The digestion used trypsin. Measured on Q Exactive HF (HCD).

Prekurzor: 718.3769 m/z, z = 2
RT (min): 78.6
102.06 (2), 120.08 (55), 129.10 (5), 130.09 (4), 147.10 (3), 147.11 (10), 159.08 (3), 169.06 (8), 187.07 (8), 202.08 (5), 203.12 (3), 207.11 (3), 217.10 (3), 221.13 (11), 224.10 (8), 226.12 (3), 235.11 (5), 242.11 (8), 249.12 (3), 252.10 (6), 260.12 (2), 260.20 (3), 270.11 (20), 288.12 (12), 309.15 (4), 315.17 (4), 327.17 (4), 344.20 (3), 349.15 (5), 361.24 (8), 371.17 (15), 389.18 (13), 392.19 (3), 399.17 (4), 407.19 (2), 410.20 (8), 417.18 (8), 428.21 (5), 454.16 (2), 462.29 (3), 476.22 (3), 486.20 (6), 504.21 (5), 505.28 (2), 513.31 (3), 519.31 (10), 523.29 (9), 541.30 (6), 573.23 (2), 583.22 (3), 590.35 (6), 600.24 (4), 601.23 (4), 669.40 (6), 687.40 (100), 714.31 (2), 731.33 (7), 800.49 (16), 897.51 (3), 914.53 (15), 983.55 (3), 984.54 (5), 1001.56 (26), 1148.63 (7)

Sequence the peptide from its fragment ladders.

For the precursor at m/z 718.3769 in charge state 2+, the neutral mass is 1434.739 Da.

The y series goes from the C-terminus, and its starting value is water plus a proton (19.018):
y1 147.11: +128.09 = K
y2 260.20: +113.09 = L/I
y3 361.24: +101.04 = T
y4 462.29: +101.05 = T
y5 519.31: +57.02 = G
y6 590.35: +71.04 = A
y7 687.40: +97.05 = P
y8 800.49: +113.09 = L/I
y9 914.53: +114.04 = N
y10 1001.56: +87.03 = S
y11 1148.63: +147.07 = F
Interval from the last y ion to the full peptide (MH+): 287.12 = a gap consistent with T + W

b ladder from the N-terminus, baseline proton = 1.007:
b 187.07: +186.06 = a gap consistent with W, or A + D, or E + G
b 288.12: +101.05 = T

These steps get as far as <gap 186.06>TFSNLPAGTTLK, leaving the gaps open. Mass does not tell L from I, so L stands for either.

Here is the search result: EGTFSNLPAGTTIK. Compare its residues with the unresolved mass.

186.06 Da is EG, whose residues add up to 186.064.
The whole peptide comes to 1434.735 Da, against 1434.739 measured.

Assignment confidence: near certain
Interpreted peaks:
m/z 102.06: a1
m/z 120.08: imm(F)
m/z 129.10: y1-H2O
m/z 130.09: y1-NH3
m/z 147.11: y1
m/z 159.08: a2
m/z 169.06: b2-H2O
m/z 187.07: b2
m/z 202.08: int(SN)
m/z 207.11: int(FS-CO)
m/z 217.10: int(FS-H2O)
m/z 221.13: int(TF-CO)
m/z 226.12: int(PAG)
m/z 235.11: int(FS)
m/z 249.12: int(TF)
m/z 260.12: a3
m/z 260.20: y2
m/z 270.11: b3-H2O
m/z 288.12: b3
m/z 315.17: int(SNL)
m/z 344.20: y7++
m/z 349.15: int(FSN)
m/z 361.24: y3
m/z 417.18: b4-H2O
m/z 428.21: int(PAGTT)
m/z 462.29: y4
m/z 504.21: b5-H2O
m/z 519.31: y5
m/z 541.30: int(PAGTTI)
m/z 590.35: y6
m/z 669.40: y7-H2O
m/z 687.40: y7
m/z 731.33: b7-H2O
m/z 800.49: y8
m/z 897.51: y9-NH3
m/z 914.53: y9
m/z 983.55: y10-H2O
m/z 984.54: y10-NH3
m/z 1001.56: y10
m/z 1148.63: y11